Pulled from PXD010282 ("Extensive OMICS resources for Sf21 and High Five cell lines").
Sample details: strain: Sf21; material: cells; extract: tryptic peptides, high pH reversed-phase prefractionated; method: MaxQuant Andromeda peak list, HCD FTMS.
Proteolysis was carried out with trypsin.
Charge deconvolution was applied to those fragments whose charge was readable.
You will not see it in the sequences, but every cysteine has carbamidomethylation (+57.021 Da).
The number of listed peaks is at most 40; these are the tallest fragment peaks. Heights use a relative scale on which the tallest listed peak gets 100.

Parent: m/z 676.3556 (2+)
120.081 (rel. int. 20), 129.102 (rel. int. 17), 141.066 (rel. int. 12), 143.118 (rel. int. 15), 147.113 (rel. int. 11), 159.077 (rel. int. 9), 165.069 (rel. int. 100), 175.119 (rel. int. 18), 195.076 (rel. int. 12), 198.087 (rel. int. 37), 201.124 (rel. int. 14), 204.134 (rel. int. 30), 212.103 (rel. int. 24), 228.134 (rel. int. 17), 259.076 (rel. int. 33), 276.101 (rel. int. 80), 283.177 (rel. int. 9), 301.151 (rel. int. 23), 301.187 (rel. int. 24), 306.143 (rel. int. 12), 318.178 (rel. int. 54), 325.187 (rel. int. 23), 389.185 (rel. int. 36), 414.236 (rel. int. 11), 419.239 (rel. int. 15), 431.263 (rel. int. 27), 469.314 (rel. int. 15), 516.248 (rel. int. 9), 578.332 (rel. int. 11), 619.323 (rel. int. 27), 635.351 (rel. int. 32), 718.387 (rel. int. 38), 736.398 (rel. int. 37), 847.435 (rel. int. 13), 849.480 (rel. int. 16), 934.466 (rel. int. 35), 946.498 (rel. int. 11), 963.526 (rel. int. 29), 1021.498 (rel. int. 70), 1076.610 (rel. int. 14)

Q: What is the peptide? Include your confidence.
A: M(ox)QINLTGFLNGK (confident, 99%)

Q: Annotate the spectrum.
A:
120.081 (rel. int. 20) imm. F, 129.102 (rel. int. 17) y1-H2O, 141.066 (rel. int. 12) int TG-H2O, 143.118 (rel. int. 15) ?, 147.113 (rel. int. 11) y1, 159.077 (rel. int. 9) int TG, 165.069 (rel. int. 100) ?, 175.119 (rel. int. 18) ?, 195.076 (rel. int. 12) ?, 198.087 (rel. int. 37) ?, 201.124 (rel. int. 14) ?, 204.134 (rel. int. 30) y2, 212.103 (rel. int. 24) b2-CH4SO, 228.134 (rel. int. 17) int IN, 259.076 (rel. int. 33) b2-NH3, 276.101 (rel. int. 80) b2, 283.177 (rel. int. 9) ?, 301.151 (rel. int. 23) y3-NH3, 301.187 (rel. int. 24) ?, 306.143 (rel. int. 12) int TGF, 318.178 (rel. int. 54) y3, 325.187 (rel. int. 23) b3-CH4SO, 389.185 (rel. int. 36) b3, 414.236 (rel. int. 11) y4-NH3, 419.239 (rel. int. 15) ?, 431.263 (rel. int. 27) y4, 469.314 (rel. int. 15) ?, 516.248 (rel. int. 9) ?, 578.332 (rel. int. 11) y5, 619.323 (rel. int. 27) ?, 635.351 (rel. int. 32) y6, 718.387 (rel. int. 38) y7-H2O, 736.398 (rel. int. 37) y7, 847.435 (rel. int. 13) ?, 849.480 (rel. int. 16) y8, 934.466 (rel. int. 35) ?, 946.498 (rel. int. 11) y9-NH3, 963.526 (rel. int. 29) y9, 1021.498 (rel. int. 70) ?, 1076.610 (rel. int. 14) y10

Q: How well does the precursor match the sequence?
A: The calculated value is m/z 676.3556, and the resulting error is +0.1 ppm.

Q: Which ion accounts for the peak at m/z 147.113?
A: The peak at m/z 147.113 is y1: the last residue (K), charge 1+.

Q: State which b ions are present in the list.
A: b2 and b3.

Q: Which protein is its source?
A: Serine/arginine repetitive matrix protein 1 (LOC126911927, A0A9R0EZM4, Spodoptera frugiperda), residues 83 to 94 (other genes whose proteins hold it: 3).